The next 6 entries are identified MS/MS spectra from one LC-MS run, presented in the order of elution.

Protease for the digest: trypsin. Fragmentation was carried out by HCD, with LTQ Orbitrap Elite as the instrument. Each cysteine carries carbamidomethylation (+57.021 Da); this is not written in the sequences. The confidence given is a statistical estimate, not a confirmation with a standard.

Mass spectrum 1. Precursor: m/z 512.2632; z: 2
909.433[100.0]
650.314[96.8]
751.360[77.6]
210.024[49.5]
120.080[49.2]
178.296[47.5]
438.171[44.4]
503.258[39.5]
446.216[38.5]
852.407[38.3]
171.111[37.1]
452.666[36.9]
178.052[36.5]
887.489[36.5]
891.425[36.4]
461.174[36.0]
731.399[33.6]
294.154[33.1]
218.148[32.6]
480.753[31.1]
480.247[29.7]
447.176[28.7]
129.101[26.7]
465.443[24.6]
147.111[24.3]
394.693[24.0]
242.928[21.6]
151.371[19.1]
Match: LGTTGEM(ox)VAK with an M+1 precursor (confident, 99%)
Monoisotopic mass: 1021.5114 Da
Ions assigned: 129.101 y1-H2O, 147.111 y1, 171.111 b2, 218.148 y2, 446.216 y9-H2O²⁺, 650.314 y6, 751.360 y7, 852.407 y8, 891.425 y9-H2O, 909.433 y9

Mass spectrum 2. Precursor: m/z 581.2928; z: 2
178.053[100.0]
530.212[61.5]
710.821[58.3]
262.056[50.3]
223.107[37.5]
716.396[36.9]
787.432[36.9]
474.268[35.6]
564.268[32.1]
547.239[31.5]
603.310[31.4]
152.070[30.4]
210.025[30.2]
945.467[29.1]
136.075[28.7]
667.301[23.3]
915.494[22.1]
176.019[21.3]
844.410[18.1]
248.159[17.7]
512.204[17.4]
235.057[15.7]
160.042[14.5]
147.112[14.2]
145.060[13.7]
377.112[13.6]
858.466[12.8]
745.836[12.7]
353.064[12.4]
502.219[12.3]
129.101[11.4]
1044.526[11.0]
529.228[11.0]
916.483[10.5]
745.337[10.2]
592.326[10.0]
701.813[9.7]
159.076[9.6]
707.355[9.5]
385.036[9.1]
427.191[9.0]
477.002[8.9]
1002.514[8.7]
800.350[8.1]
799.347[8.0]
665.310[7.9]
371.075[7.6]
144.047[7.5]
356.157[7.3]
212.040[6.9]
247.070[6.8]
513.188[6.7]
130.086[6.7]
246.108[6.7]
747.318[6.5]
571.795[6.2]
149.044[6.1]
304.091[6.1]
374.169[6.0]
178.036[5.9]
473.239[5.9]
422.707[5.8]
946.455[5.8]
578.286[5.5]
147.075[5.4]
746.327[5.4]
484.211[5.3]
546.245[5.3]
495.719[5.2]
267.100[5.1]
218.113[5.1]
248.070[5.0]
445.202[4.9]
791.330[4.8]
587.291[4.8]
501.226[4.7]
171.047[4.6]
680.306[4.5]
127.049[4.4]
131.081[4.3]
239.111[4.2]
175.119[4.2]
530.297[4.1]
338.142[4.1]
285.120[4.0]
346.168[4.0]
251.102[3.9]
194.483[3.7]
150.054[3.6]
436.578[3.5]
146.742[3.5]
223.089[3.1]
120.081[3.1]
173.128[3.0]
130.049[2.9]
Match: TGSGAALEPTTR with an M+1 precursor (fairly confident, 90%)
Monoisotopic mass: 1159.5833 Da
Ions assigned: 131.081 a2, 159.076 b2, 175.119 y1, 218.113 a3, 246.108 b3, 285.120 b4-H2O, 356.157 b5-H2O, 374.169 b5, 427.191 b6-H2O, 445.202 b6, 474.268 y4, 571.795 p-H2O²⁺, 603.310 y5, 716.396 y6, 787.432 y7, 858.466 y8, 915.494 y9, 1002.514 y10

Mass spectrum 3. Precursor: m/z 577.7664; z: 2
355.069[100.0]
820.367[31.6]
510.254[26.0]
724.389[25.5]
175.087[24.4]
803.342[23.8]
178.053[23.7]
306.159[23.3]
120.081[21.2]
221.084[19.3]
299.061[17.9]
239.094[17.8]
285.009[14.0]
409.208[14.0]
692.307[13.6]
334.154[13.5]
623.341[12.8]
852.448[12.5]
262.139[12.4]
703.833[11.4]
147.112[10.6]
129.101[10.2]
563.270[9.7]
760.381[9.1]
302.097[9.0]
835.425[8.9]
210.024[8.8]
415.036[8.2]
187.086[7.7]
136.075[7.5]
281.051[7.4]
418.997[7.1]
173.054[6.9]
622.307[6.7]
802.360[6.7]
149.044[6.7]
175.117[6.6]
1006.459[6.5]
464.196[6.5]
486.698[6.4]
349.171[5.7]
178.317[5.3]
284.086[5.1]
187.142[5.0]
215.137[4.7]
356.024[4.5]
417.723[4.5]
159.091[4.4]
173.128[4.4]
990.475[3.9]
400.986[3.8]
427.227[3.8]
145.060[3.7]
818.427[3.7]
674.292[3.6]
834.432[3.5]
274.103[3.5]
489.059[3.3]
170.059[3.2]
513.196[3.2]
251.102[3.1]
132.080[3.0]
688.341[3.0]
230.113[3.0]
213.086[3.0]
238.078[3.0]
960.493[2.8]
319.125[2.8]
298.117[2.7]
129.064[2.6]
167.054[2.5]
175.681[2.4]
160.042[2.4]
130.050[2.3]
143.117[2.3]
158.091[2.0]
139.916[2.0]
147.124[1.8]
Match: FWQEVDSDK with an M+1 precursor (fairly confident, 90%)
Monoisotopic mass: 1152.5088 Da
Ions assigned: 120.081 Imm-F, 129.101 y1-H2O, 147.112 y1, 159.091 Imm-W, 262.139 y2, 306.159 a2, 334.154 b2, 349.171 y3, 464.196 y4, 563.270 y5, 674.292 y6-H2O, 692.307 y6, 802.360 y7-H2O, 803.342 y7-NH3, 820.367 y7

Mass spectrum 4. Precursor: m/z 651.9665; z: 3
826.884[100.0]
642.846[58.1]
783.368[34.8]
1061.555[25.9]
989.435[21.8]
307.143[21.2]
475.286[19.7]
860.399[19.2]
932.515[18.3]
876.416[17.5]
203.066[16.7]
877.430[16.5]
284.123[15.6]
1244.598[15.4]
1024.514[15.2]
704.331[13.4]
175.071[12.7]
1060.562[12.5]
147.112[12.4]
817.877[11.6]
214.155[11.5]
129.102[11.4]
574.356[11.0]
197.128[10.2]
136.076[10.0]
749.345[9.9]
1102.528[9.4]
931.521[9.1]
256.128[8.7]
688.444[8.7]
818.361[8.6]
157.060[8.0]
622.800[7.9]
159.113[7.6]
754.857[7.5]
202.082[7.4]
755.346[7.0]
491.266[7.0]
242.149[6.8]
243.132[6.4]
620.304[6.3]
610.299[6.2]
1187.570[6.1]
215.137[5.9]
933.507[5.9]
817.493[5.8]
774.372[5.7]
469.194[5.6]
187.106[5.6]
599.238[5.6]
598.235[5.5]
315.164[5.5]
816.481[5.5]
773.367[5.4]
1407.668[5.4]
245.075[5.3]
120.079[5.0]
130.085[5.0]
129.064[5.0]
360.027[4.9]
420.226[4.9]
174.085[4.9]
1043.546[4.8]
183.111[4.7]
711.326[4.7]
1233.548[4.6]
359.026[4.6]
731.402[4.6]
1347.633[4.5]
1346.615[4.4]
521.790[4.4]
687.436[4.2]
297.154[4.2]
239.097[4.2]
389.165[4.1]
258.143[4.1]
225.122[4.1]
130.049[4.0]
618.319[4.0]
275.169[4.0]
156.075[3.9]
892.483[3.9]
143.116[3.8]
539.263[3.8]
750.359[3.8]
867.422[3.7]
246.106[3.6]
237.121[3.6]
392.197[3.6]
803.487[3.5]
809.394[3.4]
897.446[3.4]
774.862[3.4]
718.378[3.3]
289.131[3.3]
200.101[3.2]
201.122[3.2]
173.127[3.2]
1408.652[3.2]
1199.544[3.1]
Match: N(deam)SVSGTYGYFKEEALCK (fairly confident, 95%)
Monoisotopic mass: 1952.8826 Da
Precursor mass error: -2.5 ppm
Ions assigned: 120.079 Imm-F, 129.102 y1-H2O, 130.085 y1-NH3, 136.076 Imm-Y, 147.112 y1, 159.113 int SV-CO, 175.071 a2, 187.106 int SV, 203.066 b2, 246.106 int SGT, 258.143 int KE, 284.123 b3-H2O, 289.131 y2-H2O, 307.143 y2, 389.165 b4, 420.226 y3, 491.266 y4, 620.304 y5, 622.800 y10²⁺, 704.331 y11²⁺, 749.345 y6, 754.857 y12²⁺, 783.368 y13²⁺, 817.877 y14-H2O²⁺, 826.884 y14²⁺, 876.416 y15²⁺, 1024.514 y8, 1187.570 y9, 1244.598 y10, 1407.668 y11

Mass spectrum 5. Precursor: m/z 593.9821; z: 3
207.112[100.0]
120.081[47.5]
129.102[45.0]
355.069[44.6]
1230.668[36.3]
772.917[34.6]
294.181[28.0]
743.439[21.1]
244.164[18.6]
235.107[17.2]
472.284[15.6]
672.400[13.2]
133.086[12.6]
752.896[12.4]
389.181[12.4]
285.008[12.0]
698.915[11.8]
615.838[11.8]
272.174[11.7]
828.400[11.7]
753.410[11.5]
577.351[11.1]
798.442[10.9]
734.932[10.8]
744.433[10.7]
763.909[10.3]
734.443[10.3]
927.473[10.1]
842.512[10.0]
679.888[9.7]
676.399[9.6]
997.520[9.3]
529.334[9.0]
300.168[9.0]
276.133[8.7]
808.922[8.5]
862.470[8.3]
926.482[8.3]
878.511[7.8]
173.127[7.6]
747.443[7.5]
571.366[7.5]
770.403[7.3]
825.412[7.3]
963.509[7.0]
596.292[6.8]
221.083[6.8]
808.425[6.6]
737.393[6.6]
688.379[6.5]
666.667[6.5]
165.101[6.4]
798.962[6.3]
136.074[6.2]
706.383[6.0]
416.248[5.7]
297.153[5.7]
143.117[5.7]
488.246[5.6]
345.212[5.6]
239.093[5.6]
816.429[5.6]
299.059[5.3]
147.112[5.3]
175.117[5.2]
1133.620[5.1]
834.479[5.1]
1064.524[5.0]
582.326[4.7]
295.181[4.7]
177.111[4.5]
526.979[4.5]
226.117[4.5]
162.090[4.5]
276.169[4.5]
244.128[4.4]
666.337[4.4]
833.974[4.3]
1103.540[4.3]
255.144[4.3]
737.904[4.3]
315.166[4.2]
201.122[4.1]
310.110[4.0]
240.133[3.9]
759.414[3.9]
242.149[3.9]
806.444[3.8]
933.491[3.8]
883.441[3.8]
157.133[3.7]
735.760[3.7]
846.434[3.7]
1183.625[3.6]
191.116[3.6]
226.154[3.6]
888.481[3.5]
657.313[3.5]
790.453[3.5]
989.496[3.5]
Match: SFADKPGLTDAFIATPK with an M+1 precursor (confident, 99%)
Monoisotopic mass: 1777.9251 Da
Ions assigned: 120.081 Imm-F, 129.102 y1-H2O, 147.112 y1, 207.112 a2, 226.154 y2-H2O, 235.107 b2, 244.164 y2, 315.166 int ADK, 345.212 y3, 416.248 y4, 529.334 y5, 615.838 y12²⁺, 676.399 y6, 679.888 y13²⁺, 737.393 y14²⁺, 747.443 y7, 763.909 y15-H2O²⁺, 772.917 y15²⁺, 816.429 b8, 862.470 y8, 963.509 y9, 1103.540 b11, 1133.620 y11, 1230.668 y12

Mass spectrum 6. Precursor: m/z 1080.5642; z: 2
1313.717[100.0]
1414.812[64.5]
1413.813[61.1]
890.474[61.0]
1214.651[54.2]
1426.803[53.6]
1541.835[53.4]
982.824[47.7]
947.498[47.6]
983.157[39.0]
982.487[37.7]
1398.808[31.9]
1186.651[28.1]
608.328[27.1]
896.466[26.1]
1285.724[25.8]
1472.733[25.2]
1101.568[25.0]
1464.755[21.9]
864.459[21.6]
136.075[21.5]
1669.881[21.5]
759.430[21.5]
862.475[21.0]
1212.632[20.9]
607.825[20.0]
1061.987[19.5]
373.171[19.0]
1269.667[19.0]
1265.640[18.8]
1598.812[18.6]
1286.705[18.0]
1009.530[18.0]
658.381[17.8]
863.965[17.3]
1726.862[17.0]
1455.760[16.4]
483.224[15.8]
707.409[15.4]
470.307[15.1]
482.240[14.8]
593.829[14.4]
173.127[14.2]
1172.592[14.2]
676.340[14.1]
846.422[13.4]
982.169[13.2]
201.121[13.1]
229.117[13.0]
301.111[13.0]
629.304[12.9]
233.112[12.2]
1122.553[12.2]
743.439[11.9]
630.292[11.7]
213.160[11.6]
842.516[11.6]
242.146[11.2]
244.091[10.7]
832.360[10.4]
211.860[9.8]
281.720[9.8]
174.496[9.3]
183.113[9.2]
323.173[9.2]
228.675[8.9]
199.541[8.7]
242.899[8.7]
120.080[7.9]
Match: RVTLSTTMGPGLVIDQGSLDV with an M+1 precursor (confident, 99%)
Monoisotopic mass: 2158.1304 Da
Ions assigned: 233.112 y2, 301.111 int DQG, 373.171 int GSLD, 470.307 b4, 607.825 b12²⁺, 608.328 b12²⁺ 13C, 658.381 b6, 759.430 b7, 846.422 y8, 862.475 a8, 863.965 b17²⁺, 890.474 b8, 947.498 b9, 1101.568 b11, 1186.651 a12, 1212.632 y12, 1214.651 b12, 1269.667 y13, 1285.724 a13, 1313.717 b13, 1398.808 a14, 1426.803 b14, 1541.835 b15, 1669.881 b16